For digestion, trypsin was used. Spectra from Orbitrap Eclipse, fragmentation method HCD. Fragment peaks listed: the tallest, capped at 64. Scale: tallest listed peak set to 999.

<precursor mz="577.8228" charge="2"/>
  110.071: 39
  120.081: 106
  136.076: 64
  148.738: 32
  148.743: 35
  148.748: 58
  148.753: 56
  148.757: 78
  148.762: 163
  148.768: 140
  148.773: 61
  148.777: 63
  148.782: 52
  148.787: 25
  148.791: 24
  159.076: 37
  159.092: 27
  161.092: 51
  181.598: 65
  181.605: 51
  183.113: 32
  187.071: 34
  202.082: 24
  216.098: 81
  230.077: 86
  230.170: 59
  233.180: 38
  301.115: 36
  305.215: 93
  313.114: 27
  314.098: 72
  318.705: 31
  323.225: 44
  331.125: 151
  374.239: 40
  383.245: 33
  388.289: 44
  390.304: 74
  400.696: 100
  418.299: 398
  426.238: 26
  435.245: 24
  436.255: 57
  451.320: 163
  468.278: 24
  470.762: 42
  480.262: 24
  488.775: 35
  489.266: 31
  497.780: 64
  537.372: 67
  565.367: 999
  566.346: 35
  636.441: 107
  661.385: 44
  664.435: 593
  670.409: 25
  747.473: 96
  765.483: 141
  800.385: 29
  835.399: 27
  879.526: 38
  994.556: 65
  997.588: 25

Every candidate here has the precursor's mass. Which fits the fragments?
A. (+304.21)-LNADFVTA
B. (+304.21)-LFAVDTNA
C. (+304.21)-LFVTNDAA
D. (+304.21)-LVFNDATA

C
Ion types: b and y; matched: 1 for A, 2 for B, 7 for C and 2 for D.

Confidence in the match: 0.99
Peak assignments: 161.092 = y2 | 418.299 = b1 | 565.367 = b2 | 664.435 = b3 | 765.483 = b4 | 879.526 = b5 | 994.556 = b6 | 747.473 = b4-H2O | 390.304 = a1 | 537.372 = a2 | 636.441 = a3 | 159.076 = internal-DA-CO | 187.071 = internal-DA | 202.082 = internal-ND-CO | 216.098 = internal-TN | 230.077 = internal-ND | 301.115 = internal-NDA | 313.114 = internal-TND-H2O | 331.125 = internal-TND | 120.081 = immonium F | 305.215 = tag ion